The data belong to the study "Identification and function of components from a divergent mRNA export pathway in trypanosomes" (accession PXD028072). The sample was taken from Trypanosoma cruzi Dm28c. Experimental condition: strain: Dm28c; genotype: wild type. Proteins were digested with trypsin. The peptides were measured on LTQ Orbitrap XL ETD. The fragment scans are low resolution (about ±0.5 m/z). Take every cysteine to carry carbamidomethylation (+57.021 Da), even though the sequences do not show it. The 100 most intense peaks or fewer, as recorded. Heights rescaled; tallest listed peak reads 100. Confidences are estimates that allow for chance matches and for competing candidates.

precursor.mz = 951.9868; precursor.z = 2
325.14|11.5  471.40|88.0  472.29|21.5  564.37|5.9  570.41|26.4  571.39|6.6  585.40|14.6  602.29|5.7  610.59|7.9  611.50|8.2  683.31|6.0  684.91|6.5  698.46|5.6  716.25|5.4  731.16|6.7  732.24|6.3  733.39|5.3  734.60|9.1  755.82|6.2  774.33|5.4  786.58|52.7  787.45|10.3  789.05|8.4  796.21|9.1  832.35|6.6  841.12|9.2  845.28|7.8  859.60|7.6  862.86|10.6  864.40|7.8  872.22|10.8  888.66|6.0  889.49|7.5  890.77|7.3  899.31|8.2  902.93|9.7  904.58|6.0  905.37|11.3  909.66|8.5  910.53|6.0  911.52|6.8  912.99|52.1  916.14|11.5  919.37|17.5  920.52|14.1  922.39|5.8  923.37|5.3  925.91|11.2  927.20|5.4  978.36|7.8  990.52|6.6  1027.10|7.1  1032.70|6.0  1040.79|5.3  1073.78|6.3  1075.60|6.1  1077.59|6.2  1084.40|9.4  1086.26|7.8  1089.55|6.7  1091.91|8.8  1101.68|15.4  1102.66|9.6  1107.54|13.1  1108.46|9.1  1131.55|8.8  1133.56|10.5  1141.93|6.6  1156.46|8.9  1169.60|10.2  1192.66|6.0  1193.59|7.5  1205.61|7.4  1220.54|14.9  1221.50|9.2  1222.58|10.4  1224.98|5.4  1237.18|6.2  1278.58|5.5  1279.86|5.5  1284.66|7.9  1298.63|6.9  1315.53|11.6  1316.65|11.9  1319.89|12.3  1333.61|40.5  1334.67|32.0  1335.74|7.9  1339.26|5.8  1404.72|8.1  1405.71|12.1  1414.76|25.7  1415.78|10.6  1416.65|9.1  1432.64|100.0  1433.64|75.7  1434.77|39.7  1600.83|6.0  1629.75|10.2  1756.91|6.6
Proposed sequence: ESDMRDELMLIVPVQK [99%]
Mods: none; Calculated mass: 1901.9591 Da; Explained intensity: 48%; Backbone bonds with an ion: 8 of 15; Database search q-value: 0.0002; Order not shown by the fragments: E1-D3, M4-R5, L8-M9, P13-K16
Fragment assignments:
471.40 y4
570.41 y5
1040.79 y9
1169.60 y10
585.40 y10++
1284.66 y11
786.58 y13++
1107.54 b9
1220.54 b10
1333.61 b11
1432.64 b12
602.29 b5-NH3
716.25 b6-H2O
845.28 b7-H2O
1089.55 b9-H2O
1316.65 b11-NH3
1414.76 b12-H2O
1192.66 a10
1404.72 a12
1600.83 a14
472.29 y4 iso1
571.39 y5 iso1
1108.46 b9 iso1
1221.50 b10 iso1
1334.67 b11 iso1
1415.78 b12-H2O iso1
1433.64 b12 iso1